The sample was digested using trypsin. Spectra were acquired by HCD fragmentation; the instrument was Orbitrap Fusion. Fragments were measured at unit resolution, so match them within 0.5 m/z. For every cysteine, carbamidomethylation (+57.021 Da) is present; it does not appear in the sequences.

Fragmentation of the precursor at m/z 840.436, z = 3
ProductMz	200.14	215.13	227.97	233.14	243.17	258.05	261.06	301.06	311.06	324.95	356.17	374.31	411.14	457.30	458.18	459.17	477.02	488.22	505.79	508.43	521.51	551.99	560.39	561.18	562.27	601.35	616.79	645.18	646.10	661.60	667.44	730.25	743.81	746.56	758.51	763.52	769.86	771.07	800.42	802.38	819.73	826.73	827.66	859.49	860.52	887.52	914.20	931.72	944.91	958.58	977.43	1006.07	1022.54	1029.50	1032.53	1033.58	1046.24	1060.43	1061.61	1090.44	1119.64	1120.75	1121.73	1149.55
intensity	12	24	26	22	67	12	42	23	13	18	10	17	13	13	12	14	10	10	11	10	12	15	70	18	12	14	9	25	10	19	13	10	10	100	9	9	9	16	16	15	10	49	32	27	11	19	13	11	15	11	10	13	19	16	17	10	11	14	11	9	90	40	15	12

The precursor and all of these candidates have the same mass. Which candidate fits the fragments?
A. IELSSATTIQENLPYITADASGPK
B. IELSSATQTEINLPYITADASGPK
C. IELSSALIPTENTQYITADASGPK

The peptide is IELSSATQTEINLPYITADASGPK (B). Match counts for b and y ions: 13 for A, 15 for B and 10 for C.

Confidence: 0.99
Fragment annotation: 459.17: y5, 746.56: y8, 859.49: y9, 1022.54: y10, 1119.64: y11, 560.39: y11^2+, 616.79: y12^2+, 243.17: b2, 356.17: b3, 601.35: b6, 887.52: b16^2+, 215.13: a2, 1032.53: a10, 860.52: y9 iso1, 1120.75: y11 iso1